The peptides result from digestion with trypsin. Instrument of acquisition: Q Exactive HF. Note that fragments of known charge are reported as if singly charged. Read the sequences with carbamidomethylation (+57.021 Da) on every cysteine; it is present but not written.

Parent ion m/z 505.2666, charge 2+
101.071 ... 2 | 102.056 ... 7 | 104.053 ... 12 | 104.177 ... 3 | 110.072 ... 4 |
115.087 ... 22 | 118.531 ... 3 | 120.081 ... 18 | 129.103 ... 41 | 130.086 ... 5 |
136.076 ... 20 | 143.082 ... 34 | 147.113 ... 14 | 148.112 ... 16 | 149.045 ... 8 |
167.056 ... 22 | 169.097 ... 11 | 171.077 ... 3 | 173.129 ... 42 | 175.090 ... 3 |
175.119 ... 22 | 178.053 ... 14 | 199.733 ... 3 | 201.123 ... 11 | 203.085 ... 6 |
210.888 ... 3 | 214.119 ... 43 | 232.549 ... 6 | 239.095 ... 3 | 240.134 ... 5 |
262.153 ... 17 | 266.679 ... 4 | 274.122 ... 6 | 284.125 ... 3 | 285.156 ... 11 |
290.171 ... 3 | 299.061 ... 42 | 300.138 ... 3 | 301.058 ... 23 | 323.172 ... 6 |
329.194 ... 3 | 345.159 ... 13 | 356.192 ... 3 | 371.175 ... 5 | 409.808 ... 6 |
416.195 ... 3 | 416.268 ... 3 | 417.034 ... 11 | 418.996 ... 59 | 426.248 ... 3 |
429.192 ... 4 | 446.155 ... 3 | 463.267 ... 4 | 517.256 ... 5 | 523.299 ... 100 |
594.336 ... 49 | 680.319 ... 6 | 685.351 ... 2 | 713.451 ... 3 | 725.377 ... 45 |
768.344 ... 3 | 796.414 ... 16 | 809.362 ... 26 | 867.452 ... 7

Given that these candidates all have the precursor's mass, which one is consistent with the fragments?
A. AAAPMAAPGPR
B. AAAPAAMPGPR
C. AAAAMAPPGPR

C fits best.

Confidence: secure
Identified fragments:
104.053	imm. M
115.087	a2
143.082	b2
169.097	internal AP
175.090	internal AM-CO
175.119	y1
203.085	internal AM
214.119	b3
262.153	y5^2
274.122	internal AAM
285.156	b4
300.138	internal MAP
323.172	internal APPG
329.194	y3
345.159	internal AAAM
371.175	internal AMAP
416.195	b5
426.248	y4
523.299	y5
594.336	y6
725.377	y7
796.414	y8
867.452	y9